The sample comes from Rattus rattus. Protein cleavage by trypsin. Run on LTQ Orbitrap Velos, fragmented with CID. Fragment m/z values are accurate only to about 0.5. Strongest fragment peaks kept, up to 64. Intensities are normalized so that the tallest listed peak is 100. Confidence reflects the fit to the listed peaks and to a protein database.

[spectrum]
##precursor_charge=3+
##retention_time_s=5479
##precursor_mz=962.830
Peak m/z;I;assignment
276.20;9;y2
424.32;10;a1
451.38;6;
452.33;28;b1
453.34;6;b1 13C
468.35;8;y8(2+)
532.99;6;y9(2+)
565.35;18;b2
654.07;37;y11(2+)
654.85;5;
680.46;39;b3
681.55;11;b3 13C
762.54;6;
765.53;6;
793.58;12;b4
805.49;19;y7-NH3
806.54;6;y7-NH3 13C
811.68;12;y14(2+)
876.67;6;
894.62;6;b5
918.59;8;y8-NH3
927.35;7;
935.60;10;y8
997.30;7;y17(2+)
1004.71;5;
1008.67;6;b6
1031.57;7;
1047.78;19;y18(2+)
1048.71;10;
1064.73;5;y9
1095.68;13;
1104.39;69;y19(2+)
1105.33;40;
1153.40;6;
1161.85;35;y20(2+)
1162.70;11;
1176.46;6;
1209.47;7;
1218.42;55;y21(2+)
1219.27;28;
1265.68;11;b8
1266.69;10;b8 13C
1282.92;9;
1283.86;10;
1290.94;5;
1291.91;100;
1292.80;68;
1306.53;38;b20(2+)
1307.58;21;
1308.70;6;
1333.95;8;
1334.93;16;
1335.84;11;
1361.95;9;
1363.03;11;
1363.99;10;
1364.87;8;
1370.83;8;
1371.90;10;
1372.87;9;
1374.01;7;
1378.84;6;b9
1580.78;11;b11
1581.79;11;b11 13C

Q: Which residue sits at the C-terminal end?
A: The residue is arginine (R).

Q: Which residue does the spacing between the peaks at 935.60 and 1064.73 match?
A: Gap of 129.13 observed, consistent with residue mass 129.04 for glutamate (E).

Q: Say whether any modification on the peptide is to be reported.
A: Yes, the following: an iTRAQ 8-plex tag on the N-terminus.

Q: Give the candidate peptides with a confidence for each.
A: [iTRAQ8plex]-FIDITNQEISDLEEIGFGRETR (confidence 99%)

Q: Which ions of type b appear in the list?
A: b1, b2, b3, b4, b5, b6, b8, b9, b11 and b20.

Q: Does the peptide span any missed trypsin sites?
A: The count is 1, after R19.

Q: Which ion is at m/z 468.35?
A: Peak m/z 468.35 -> y8(2+): the last 8 residues (IGFGRETR), charge 2+.

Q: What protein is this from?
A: Crystallin beta-gamma domain containing 3 (Crybg3, M0RDY6, Rattus norvegicus), residues 2568 to 2589; the same sequence is also encoded elsewhere (other genes: 1).